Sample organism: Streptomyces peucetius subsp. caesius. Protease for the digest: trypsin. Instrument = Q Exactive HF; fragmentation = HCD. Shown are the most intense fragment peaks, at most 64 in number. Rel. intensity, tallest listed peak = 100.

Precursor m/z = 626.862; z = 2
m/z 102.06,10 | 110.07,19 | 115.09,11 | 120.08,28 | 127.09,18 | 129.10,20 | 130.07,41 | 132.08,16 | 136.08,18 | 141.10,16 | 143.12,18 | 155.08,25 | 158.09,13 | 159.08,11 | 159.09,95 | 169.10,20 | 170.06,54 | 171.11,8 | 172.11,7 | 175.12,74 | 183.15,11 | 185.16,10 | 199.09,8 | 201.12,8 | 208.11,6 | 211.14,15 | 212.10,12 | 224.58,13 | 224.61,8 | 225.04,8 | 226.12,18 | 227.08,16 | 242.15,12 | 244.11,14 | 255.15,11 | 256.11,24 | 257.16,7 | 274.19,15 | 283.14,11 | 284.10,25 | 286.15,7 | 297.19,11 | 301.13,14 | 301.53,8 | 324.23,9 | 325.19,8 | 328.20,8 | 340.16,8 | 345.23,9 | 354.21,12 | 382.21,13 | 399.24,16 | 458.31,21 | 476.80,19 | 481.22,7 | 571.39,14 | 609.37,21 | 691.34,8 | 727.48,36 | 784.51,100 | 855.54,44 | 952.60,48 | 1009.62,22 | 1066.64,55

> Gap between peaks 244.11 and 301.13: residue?
With a residue mass of 57.02, glycine (G) matches the gap of 57.02.

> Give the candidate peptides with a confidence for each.
WGGPAGVGLLAVR (confidence 99%)

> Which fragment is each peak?
int(GP-CO) = 127.09, int(PA-CO) = 141.10, int(GL-CO) = 143.12, int(GP) = 155.08, y1-NH3 = 158.09, immonium W = 159.09, int(PA) = 169.10, int(GL) = 171.11, y1 = 175.12, int(GGP) = 212.10, int(GPA) = 226.12, b2 = 244.11, y2-NH3 = 257.16, y2 = 274.19, int(GGPA) = 283.14, b3 = 301.13, int(PAGV) = 325.19, y3-NH3 = 328.20, y3 = 345.23, int(PAGVG) = 382.21, y4 = 458.31, y10²⁺ = 476.80, y5 = 571.39, y7 = 727.48, y8 = 784.51, y9 = 855.54, y10 = 952.60, y11 = 1009.62, y12 = 1066.64

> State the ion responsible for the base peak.
The identity of the m/z 784.51 peak is y8: the last 8 residues (GVGLLAVR), charge 1+.

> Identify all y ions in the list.
y1, y2, y3, y4, y5, y7, y8, y9, y10, y11 and y12.

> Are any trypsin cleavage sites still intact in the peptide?
There are none.

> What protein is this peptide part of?
Cysteine desulfurase/sulfurtransferase TusA family protein (OGH68_09475, A0ABY6I3Z0), residues 198 to 210.